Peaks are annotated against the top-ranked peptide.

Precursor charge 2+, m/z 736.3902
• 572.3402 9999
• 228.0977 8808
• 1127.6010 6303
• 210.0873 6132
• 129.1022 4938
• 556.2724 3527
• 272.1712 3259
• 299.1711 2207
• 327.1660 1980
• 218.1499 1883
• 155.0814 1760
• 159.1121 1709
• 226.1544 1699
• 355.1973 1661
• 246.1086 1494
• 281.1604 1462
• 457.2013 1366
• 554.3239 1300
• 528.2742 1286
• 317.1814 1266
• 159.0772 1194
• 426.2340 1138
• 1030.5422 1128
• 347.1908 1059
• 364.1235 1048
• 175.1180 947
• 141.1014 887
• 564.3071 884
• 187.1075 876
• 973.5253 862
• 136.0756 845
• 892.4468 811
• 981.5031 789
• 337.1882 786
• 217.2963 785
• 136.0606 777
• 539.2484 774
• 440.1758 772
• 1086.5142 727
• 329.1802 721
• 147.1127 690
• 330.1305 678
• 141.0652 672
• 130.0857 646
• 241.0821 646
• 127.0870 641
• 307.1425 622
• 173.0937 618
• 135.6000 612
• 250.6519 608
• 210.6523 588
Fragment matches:
572.3402,y5
228.0977,b3-H2O
1127.6010,y11
129.1022,y1-H2O
556.2724,internal PGSTNV
327.1660,b4-H2O
218.1499,y2
155.0814,internal PG
159.1121,internal SV-CO
226.1544,internal PK
355.1973,internal PKE
246.1086,b3
457.2013,internal PGSTN
554.3239,y5-H2O
159.0772,b2
426.2340,internal PKEA
1030.5422,y10
347.1908,y3
564.3071,y11²⁺
187.1075,internal SV
973.5253,y9
337.1882,internal PKE-H2O
329.1802,y3-H2O
147.1127,y1
141.0652,b2-H2O
130.0857,y1-NH3
127.0870,internal PG-CO
Matches:
* ASSVPGSTNVPKEAK (confident)
Intensity explained: 67% | Termini: one end was not made by the enzyme | Order not fixed by the main ion series: A1-S2, S7-V10, P11-K12

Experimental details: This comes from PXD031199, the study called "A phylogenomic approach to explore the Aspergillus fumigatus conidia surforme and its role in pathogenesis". Conditions of this sample: material: conidial surface peptides (trypsin shaving); medium: potato dextrose agar. Digestion: trypsin. The spectra were recorded on Q Exactive HF.